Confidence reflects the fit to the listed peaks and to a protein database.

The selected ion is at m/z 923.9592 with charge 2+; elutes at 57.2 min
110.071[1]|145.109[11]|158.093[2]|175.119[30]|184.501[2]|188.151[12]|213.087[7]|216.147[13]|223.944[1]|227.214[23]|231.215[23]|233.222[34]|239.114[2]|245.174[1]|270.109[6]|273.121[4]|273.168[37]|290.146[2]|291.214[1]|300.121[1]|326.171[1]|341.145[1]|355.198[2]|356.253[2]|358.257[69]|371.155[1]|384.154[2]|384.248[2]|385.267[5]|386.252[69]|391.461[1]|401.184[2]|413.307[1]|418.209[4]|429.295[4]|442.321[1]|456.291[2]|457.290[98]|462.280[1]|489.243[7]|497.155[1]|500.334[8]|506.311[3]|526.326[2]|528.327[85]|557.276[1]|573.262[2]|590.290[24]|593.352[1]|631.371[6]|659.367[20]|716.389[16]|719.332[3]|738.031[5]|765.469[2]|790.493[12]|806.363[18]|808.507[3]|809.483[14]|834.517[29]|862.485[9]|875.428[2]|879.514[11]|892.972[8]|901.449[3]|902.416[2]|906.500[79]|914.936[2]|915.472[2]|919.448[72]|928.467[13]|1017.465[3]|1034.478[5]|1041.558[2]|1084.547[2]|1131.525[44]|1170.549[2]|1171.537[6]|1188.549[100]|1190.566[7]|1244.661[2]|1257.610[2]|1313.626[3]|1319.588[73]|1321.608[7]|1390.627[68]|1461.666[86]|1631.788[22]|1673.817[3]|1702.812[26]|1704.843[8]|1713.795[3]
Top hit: [iTRAQ4plex]-AGIAAMGPDISETAQDR (99%)
Formula: C73[13C]3H127N22[15N]O28S; Source protein: Ribosomal RNA small subunit methyltransferase G (rsmG, Q5F5X7); Residues: 9-25; Taxon: Neisseria gonorrhoeae; Neutral mass: 1845.904 Da
Assigned peaks: 145.109 = tag ion | 158.093 = y1-NH3 | 175.119 = y1 | 188.151 = a1 | 213.087 = int. PD | 216.147 = b1 | 245.174 = a2 | 270.109 = int. GPD | 273.121 = y2-NH3 | 273.168 = b2 | 290.146 = y2 | 326.171 = int. PDI | 358.257 = a3 | 386.252 = b3 | 418.209 = y3 | 429.295 = a4 | 457.290 = b4 | 489.243 = y4 | 500.334 = a5 | 528.327 = b5 | 573.262 = y5-NH3 | 590.290 = y5 | 631.371 = a6 | 659.367 = b6 | 716.389 = b7 | 719.332 = y6 | 806.363 = y7 | 902.416 = y8-NH3 | 919.448 = y8 | 928.467 = b9 | 1034.478 = y9 | 1041.558 = b10 | 1131.525 = y10 | 1170.549 = y11-H2O | 1188.549 = y11 | 1319.588 = y12 | 1390.627 = y13 | 1461.666 = y14

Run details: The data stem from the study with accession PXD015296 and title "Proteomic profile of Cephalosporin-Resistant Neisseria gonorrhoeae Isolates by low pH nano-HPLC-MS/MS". Sample species: Neisseria gonorrhoeae. The sample: material: cells; medium: GC agar; time: 20 h growth; extract: whole-cell lysate, tryptic peptides; itraq channels: reference strain ATCC 49226 (114) and three cephalosporin-resistant clinical isolates (115, 116, 117). The proteins had been digested by trypsin. The experiment used Q Exactive as its mass spectrometer.